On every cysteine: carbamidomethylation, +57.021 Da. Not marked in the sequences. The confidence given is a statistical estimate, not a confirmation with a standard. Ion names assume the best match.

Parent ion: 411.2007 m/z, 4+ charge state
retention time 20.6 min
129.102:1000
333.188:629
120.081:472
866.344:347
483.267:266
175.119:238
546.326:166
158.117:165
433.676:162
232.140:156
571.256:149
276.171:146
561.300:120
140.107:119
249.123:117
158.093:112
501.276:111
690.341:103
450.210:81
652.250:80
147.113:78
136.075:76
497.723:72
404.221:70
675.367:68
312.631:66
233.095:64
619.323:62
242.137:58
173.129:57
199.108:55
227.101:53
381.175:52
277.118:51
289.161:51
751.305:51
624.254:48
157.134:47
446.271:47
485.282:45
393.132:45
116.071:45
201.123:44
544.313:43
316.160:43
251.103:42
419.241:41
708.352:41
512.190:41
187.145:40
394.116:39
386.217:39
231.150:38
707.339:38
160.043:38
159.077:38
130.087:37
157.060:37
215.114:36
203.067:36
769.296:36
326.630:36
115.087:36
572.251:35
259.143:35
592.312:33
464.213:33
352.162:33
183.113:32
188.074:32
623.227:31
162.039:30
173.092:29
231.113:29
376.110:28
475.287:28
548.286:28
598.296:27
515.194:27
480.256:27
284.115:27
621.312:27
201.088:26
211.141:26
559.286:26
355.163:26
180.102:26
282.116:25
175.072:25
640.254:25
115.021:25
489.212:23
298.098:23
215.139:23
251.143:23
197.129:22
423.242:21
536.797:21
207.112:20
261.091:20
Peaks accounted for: y1 +R at 175.119; y2 +G at 232.140; y3 +T at 333.188; y4 +A at 404.221; y5 +P at 501.276; y5++ at 251.143; b2 +FK at 276.171; b7++ at 464.213; b9++ +VD at 571.256; b9+++ at 381.175; y1-NH3 at 158.093; y2-NH3 at 215.114; y3-NH3 at 316.160; y4-H2O at 386.217; y5-H2O at 483.267; y5-H2O++ at 242.137; y6-H2O at 598.296; y9-H2O++ at 497.723; b2-NH3 at 259.143; int(HVD) at 352.162; int(PEQ) at 355.163; int(CHVD) at 512.190; int(PEQC) at 515.194; int(PEQCH) at 652.250; imm(F) at 120.081
Matches: {"FKPEQCHVDPATGR": 0.98}
Modified residues: only the fixed ones
Formula: C70H108N22O22S
Monoisotopic mass: 1640.7729 Da
Precursor error: +0.5 ppm
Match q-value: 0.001
Observed mass: 1640.774 Da

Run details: Conditions of this sample: organism: human gut metagenome; material: feces; clinical group: healthy; extract: protein fraction from sequential DNA/RNA/protein extraction, in-gel tryptic digest. The digesting enzyme was trypsin. Source instrument: Q Exactive HF.